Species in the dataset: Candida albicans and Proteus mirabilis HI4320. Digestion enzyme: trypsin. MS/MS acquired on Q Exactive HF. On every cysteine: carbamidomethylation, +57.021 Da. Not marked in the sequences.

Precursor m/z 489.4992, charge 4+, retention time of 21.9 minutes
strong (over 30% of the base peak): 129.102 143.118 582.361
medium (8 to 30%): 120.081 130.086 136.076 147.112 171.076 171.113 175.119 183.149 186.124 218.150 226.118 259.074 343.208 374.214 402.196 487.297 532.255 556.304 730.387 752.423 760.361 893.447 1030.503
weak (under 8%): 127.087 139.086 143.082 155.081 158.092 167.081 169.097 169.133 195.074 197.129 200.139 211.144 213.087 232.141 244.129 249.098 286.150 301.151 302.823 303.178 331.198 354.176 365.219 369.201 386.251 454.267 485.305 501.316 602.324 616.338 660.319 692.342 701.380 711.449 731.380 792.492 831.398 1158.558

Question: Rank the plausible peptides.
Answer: AVTGKDPQQHYNELAQR
Probability correct: 99%

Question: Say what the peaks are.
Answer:
143.118 a2
175.119 y1
374.214 y3
893.447 y7
730.387 y6
136.076 imm. Y
402.196 int(TGKD)
487.297 y4
171.113 b2
1030.503 y8
692.342 y11^2
303.178 y2
286.150 y2-NH3
616.338 y5
301.151 int(GKD)
354.176 int(PQQ)
1158.558 y9
158.092 y1-NH3

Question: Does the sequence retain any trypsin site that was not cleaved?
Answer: 1; cleavage was missed after K5.

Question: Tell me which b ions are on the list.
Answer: b2.